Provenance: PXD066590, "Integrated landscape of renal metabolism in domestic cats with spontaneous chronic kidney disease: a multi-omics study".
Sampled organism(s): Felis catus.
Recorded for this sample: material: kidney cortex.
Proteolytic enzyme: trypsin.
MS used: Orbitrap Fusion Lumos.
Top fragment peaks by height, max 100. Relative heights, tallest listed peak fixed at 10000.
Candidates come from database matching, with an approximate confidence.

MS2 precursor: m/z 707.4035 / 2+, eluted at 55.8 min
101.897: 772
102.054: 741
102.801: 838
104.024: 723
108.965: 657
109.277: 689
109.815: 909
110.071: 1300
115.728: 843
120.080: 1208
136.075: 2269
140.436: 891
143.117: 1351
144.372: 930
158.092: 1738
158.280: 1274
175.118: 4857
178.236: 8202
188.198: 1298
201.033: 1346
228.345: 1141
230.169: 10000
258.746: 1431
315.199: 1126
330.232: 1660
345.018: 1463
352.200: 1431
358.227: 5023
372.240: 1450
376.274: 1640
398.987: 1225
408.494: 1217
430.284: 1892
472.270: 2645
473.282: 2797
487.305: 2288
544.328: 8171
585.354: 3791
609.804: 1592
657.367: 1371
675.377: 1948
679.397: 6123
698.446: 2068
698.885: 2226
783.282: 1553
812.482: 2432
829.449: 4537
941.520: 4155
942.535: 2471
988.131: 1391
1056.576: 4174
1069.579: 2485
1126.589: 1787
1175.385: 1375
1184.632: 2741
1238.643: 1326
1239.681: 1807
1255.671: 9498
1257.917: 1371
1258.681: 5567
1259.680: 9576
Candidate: (+229.16)-QNLLNEQGLR
Reliability: 0.99
Modifications: a TMT 6/10/11-plex tag on the N-terminus; Molecular formula: C57[13C]4H105N18[15N]O19; Precursor error: -1.0 ppm; Explained intensity: 37%; Bond coverage: 7 of 9; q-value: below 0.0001; Source protein: VWFA domain-containing protein (COL6A2, A0ABI8AFK9); Species: Felis catus
Peak assignments:
- immonium E, 102.054
- y1-NH3, 158.092
- y1, 175.118
- tag ion, 230.169
- a1, 330.232
- b1, 358.227
- b2, 472.270
- y4, 473.282
- b3, 585.354
- precursor-NH3 2+, 698.885
- b5, 812.482
- y7, 829.449
- b6, 941.520
- y8, 942.535
- y9, 1056.576
- b7, 1069.579
- b9, 1239.681